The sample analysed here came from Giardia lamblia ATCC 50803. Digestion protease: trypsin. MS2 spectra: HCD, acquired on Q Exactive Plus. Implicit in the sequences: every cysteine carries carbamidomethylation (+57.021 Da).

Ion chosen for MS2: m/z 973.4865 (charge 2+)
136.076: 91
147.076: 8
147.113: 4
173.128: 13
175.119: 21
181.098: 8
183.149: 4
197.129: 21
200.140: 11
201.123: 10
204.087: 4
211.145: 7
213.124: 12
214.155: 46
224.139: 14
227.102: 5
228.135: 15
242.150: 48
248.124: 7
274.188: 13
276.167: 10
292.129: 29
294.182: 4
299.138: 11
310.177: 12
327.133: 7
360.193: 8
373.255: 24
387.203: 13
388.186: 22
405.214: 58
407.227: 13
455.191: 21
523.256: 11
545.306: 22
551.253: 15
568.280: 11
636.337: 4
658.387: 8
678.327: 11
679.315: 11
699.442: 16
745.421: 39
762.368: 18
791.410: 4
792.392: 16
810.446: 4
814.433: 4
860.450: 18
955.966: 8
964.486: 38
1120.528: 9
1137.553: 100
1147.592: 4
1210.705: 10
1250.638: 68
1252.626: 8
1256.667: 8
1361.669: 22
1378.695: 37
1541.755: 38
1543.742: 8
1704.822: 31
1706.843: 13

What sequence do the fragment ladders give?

Precursor: m/z 973.4865; charge: 2+; neutral mass: 1944.958 Da.

y series read C-terminus first; origin at water plus a proton (19.018):
y1 175.119: +156.101 = R
y2 274.188: +99.069 = V
y3 373.255: +99.067 = V
y5 545.306: +172.051 = a gap that fits D + G (order open)
y6 658.387: +113.081 = L/I
y7 745.421: +87.034 = S
y8 860.450: +115.029 = D
y10 1137.553: +277.103 = a gap that fits N + Y (order open)
y11 1250.638: +113.085 = L/I
y12 1378.695: +128.057 = Q
y13 1541.755: +163.060 = Y
y14 1704.822: +163.067 = Y
Between the last y ion and the whole peptide (MH+): 241.14 = a gap that fits L/I + Q (order open)

b ladder (N-terminus first), start = proton (1.007):
b2 242.150: +241.143 = a gap that fits L/I + Q (order open)
b3 405.214: +163.064 = Y
b4 568.280: +163.066 = Y

What the steps support is [gap 241.143]YYQL[gap 277.103]DSL[gap 172.051]VVR; they leave the rest open. Each L may be isoleucine.

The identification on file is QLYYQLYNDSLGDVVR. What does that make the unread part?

Gap 241.143 -> QL (241.143)
Gap 277.103 -> YN (277.106)
Gap 172.051 -> GD (172.048)
The whole peptide comes to 1944.958 Da, against 1944.958 measured.

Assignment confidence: confident, 99%
Fragment matches: 175.119 = y1; 274.188 = y2; 373.255 = y3; 545.306 = y5; 658.387 = y6; 745.421 = y7; 860.450 = y8; 1137.553 = y10; 1250.638 = y11; 1378.695 = y12; 1541.755 = y13; 1704.822 = y14; 242.150 = b2; 405.214 = b3; 568.280 = b4; 1120.528 = y10-NH3; 1361.669 = y12-NH3; 224.139 = b2-H2O; 387.203 = b3-H2O; 388.186 = b3-NH3; 551.253 = b4-NH3; 678.327 = b5-H2O; 679.315 = b5-NH3; 791.410 = b6-H2O; 792.392 = b6-NH3; 214.155 = a2; 964.486 = precursor-H2O 2+; 173.128 = internal SL-CO; 201.123 = internal SL; 292.129 = internal YQ; 299.138 = internal YY-CO; 327.133 = internal YY; 455.191 = internal YYQ; 136.076 = Imm-Y